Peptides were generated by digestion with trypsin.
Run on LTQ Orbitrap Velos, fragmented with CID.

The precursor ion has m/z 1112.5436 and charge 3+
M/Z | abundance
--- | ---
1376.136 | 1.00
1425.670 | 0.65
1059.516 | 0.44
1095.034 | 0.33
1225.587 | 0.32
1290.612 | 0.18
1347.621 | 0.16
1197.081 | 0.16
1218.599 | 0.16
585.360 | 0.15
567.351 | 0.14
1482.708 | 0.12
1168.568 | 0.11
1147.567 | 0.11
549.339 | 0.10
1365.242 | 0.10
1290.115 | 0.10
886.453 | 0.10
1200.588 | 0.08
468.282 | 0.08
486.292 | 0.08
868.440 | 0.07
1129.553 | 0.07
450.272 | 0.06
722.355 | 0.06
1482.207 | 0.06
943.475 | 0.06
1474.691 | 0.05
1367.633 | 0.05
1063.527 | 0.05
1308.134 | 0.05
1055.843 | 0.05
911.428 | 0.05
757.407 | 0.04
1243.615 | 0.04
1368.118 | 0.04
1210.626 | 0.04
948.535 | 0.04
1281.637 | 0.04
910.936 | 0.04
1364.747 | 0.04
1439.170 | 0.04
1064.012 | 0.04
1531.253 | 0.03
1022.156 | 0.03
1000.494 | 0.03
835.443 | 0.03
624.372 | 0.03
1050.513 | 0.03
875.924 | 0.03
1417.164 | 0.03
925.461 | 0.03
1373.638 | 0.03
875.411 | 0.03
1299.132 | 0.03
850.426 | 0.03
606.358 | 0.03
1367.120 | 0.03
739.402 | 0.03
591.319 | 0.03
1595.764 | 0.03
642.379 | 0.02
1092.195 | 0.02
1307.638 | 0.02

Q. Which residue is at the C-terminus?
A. K, lysine.

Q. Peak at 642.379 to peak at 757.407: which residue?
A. Observed difference: 115.028. Matching residue: aspartate (D). Residue mass: 115.027.

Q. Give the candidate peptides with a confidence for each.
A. GLTTLVGDEGGFAPSLASHDEAFDLLMMAIEK (confidence 0.99)

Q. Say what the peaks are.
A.
1376.136 → y(26)++
1425.670 → y(27)++
1059.516 → y(19)++
1095.034 → y(20)++
1225.587 → y(23)++
1290.612 → y(24)++ iso1
1347.621 → y(25)++
1197.081 → y(22)++
1218.599 → b(13)
585.360 → b(6)
567.351 → b(6)-H2O
1482.708 → y(28)++ iso1
1168.568 → y(21)++
1147.567 → b(12)
1290.115 → y(24)++
886.453 → b(9)
1200.588 → b(13)-H2O
468.282 → b(5)-H2O
486.292 → b(5)
868.440 → b(9)-H2O
1129.553 → b(12)-H2O
722.355 → y(6)
1482.207 → y(28)++
943.475 → b(10)
1367.633 → y(26)-NH3++
1308.134 → b(26)++ iso1
1055.843 → y(30)+++
757.407 → b(8)
1210.626 → y(10)
948.535 → y(8)
910.936 → y(16)++
1022.156 → y(29)+++
1000.494 → b(11)
835.443 → y(7)
624.372 → b(7)-H2O
1050.513 → y(19)-H2O++
1417.164 → y(27)-NH3++
925.461 → b(10)-H2O
875.411 → y(15)++
1367.120 → y(26)-H2O++
739.402 → b(8)-H2O
591.319 → y(5)
642.379 → b(7)
1307.638 → b(26)++